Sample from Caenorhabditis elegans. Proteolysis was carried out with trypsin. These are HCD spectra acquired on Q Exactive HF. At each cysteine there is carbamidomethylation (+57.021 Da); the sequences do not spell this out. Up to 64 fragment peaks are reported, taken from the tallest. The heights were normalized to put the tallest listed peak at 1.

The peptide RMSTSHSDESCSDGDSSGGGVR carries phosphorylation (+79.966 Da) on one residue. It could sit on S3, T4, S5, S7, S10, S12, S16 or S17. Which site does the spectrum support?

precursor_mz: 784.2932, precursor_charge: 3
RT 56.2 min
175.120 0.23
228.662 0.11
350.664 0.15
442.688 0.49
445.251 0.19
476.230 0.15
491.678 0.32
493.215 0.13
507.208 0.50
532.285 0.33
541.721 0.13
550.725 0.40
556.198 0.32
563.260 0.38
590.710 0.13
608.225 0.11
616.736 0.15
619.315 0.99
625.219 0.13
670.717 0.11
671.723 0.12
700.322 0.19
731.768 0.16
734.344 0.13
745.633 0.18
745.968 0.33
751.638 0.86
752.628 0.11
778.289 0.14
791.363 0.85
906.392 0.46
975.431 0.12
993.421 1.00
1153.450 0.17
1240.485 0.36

Site: S7. Peptide: RMSTSHS[Phospho]DESCSDGDSSGGGVR. What is seen for b(6)++ at 350.664, b(5) at 563.260 and b(6) at 700.322 fits S7 and does not fit S5. What is seen for b(4) at 476.230, b(5) at 563.260 and b(6) at 700.322 fits S7 and does not fit T4. Supporting ion data: b(8)++ at 491.678, b(9)++ at 556.198 and y(13) at 1240.485. Fit: S7, not S10.

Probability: 0.99
Peak labels: 175.120: y(1) | 350.664: b(6)++ | 442.688: b(8)-H3PO4++ | 445.251: y(5) | 476.230: b(4) | 491.678: b(8)++ | 507.208: b(9)-H3PO4++ | 532.285: y(6) | 550.725: b(10)-H3PO4++ | 556.198: b(9)++ | 563.260: b(5) | 590.710: b(10)-H2O++ | 619.315: y(7) | 670.717: b(11)-H2O++ | 700.322: b(6) | 731.768: b(13)-H3PO4++ | 734.344: y(8) | 751.638: parent-H3PO4+++ | 778.289: parent-H2O+++ | 791.363: y(9) | 906.392: y(10) | 993.421: y(11) | 1153.450: y(12) | 1240.485: y(13)